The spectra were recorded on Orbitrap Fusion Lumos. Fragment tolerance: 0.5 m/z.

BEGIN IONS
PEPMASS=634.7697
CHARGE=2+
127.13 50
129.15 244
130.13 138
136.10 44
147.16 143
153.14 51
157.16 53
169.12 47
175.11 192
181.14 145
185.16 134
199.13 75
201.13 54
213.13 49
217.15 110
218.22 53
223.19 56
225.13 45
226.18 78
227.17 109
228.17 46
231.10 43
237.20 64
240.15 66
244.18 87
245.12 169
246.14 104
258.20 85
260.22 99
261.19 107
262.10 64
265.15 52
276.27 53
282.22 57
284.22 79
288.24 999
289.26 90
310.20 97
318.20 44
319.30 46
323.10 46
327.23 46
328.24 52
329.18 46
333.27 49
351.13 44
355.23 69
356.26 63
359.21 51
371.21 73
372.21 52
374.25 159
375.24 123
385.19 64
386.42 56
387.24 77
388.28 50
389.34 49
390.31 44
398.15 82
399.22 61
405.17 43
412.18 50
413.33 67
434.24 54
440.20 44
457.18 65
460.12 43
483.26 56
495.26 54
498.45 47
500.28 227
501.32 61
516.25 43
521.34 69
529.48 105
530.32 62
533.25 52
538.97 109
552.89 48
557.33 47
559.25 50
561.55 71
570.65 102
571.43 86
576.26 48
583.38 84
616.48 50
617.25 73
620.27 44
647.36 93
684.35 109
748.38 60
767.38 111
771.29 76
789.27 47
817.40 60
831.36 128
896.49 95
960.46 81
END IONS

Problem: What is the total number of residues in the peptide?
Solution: It contains 10 residues.

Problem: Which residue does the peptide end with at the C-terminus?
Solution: It is arginine (R).

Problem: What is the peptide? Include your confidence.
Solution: M[Oxidation]PEM[Oxidation]TM[Oxidation]PDIR - 99%

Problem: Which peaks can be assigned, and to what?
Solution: y1-H2O = 157.16, y1 = 175.11, a2 = 217.15, b2-H2O = 227.17, b2 = 245.12, y2 = 288.24, b3 = 374.25, y4-NH3 = 483.26, y4 = 500.28, y4 13C = 501.32, b4 = 521.34, y5 = 647.36, y6 = 748.38

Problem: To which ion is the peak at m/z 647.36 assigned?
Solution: That's y5 at m/z 647.36, in other words the last 5 residues (MPDIR), charge 1+.

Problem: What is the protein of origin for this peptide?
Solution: Periaxin (Prx, O55103), residues 648 to 657.

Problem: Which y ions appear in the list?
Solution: y1, y2, y4, y5 and y6.